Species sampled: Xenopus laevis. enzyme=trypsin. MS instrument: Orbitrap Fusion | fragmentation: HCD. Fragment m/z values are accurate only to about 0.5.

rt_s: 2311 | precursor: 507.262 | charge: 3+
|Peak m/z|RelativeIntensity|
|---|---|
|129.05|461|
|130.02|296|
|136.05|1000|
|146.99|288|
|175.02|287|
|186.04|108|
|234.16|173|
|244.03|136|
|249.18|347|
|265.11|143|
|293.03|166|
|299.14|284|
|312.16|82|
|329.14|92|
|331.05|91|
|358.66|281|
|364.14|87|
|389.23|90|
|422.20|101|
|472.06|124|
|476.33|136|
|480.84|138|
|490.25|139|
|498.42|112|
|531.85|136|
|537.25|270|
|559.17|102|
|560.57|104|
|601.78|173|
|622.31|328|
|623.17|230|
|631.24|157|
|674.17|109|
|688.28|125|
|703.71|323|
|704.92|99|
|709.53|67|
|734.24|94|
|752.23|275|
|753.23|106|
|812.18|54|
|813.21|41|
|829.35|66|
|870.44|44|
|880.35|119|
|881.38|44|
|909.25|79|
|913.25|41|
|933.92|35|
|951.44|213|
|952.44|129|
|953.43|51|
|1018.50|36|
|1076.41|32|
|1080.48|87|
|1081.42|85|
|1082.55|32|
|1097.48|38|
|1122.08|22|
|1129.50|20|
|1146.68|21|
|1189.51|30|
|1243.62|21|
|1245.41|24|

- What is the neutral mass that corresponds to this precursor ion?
  The neutral mass is 1518.764 Da, from (m/z − 1.00728) × 3.

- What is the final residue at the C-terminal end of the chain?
  Lysine, written K.

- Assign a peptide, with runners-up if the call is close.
  LYYEAKEYELAK 99%

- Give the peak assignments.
  y1 = 146.99 | y3 = 331.05 | y6 = 752.23 | y7 = 880.35 | y8 = 951.44 | y8++ = 476.33 | y9 = 1080.48 | y10 = 1243.62 | y10++ = 622.31 | y11++ = 703.71 | b9 = 1189.51 | y1-H2O = 129.05 | y9-H2O++ = 531.85 | b3-H2O = 422.20 | a2 = 249.18 | imm. Y = 136.05 | y6 isotope = 753.23 | y7 isotope = 881.38 | y8 isotope = 952.44

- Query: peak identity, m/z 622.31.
  The ion y10++ accounts for m/z 622.31: the last 10 residues (YEAKEYELAK), charge 2+.

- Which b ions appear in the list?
  b9.

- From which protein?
  Nuclear pore complex protein Nup153 (ranbp2.L, A0A8J1MB46), residues 35 to 46; number of other genes with the same peptide: 2.